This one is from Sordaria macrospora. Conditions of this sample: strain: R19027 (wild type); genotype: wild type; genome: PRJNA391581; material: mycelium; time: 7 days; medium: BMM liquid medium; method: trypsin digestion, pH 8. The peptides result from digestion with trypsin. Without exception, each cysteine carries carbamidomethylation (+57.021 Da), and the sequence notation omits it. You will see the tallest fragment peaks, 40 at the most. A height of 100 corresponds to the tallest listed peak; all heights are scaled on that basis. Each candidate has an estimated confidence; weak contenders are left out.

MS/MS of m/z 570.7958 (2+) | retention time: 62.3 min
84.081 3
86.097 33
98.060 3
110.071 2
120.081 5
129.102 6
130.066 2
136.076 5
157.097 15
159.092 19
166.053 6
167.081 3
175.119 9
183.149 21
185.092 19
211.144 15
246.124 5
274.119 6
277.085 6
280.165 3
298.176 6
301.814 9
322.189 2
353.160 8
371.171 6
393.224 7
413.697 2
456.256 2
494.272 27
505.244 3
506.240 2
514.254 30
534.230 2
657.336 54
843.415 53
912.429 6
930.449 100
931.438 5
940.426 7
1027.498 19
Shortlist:
1. LPSWYTAFR (confident, 99%)
Modified residues: none; Formula: C56H77N13O13; Theoretical neutral mass: 1139.5764 Da; Error: +0.6 ppm; Cleavages seen: 8 of 8; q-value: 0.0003; Protein match: alpha-glucosidase (SMACR_04391, A0A8S8ZR79); Neutral mass: 1139.577 Da; Termini: one end was not made by the enzyme; Order taken from the database: none
Fragment ions: 175.119 [y1], 322.189 [y2], 393.224 [y3], 494.272 [y4], 657.336 [y5], 843.415 [y6], 930.449 [y7], 1027.498 [y8], 514.254 [y8 2+], 211.144 [b2], 298.176 [b3], 413.697 [y6-NH3 2+], 912.429 [y7-H2O], 505.244 [y8-H2O 2+], 280.165 [b3-H2O], 183.149 [a2], 157.097 [internal-PS-CO], 167.081 [internal-PS-H2O], 185.092 [internal-PS], 246.124 [internal-SW-CO], 274.119 [internal-SW], 353.160 [internal-PSW-H2O], 371.171 [internal-PSW], 86.097 [L/I immonium], 120.081 [F immonium], 136.076 [Y immonium], 159.092 [W immonium]